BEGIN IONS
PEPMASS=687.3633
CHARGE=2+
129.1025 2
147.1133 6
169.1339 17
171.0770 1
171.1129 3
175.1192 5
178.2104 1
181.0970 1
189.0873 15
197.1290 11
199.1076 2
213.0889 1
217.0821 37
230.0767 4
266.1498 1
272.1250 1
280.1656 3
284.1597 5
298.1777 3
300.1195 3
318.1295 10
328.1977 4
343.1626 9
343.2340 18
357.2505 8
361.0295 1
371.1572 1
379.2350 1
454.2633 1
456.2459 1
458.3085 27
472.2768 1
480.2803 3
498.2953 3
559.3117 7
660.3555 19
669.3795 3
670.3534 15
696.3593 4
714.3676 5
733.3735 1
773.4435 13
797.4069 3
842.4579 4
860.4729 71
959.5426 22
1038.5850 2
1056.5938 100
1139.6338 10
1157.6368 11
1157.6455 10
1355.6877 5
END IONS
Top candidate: SETPVSLTSEPVK (confidence 0.99)
Error: +2.5 ppm; Protein match: Nesprin-1-like isoform X1 (LOC113497210, A0A7E5VVT2); Position in protein: 12639-12651; Neutral mass: 1372.712 Da; Stretches of unproven order: S1-E2, P11-V12
Fragment ions: {"147.1133": "y1", "343.2340": "y3", "472.2768": "y4", "559.3117": "y5", "660.3555": "y6", "773.4435": "y7", "860.4729": "y8", "959.5426": "y9", "1056.5938": "y10", "1157.6455": "y11", "217.0821": "b2", "318.1295": "b3", "714.3676": "b7", "129.1025": "y1-H2O", "454.2633": "y4-H2O", "842.4579": "y8-H2O", "1038.5850": "y10-H2O", "1139.6338": "y11-H2O", "300.1195": "b3-H2O", "696.3593": "b7-H2O", "797.4069": "b8-H2O", "189.0873": "a2", "169.1339": "internal PV-CO", "171.1129": "internal TP-CO", "181.0970": "internal TP-H2O", "197.1290": "internal PV", "199.1076": "internal TP", "266.1498": "internal PVS-H2O", "280.1656": "internal TPV-H2O", "284.1597": "internal PVS", "298.1777": "internal TPV", "498.2953": "internal PVSLT"}

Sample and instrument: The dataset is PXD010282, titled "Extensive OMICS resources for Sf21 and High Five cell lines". Species listed for the study: Spodoptera frugiperda and Trichoplusia ni. Recorded for this sample: strain: High Five; material: cells; extract: tryptic peptides, high pH reversed-phase prefractionated; method: MaxQuant Andromeda peak list, HCD FTMS. Digested with trypsin. Fragment m/z values are singly charged equivalents where a charge could be assigned, and as recorded otherwise.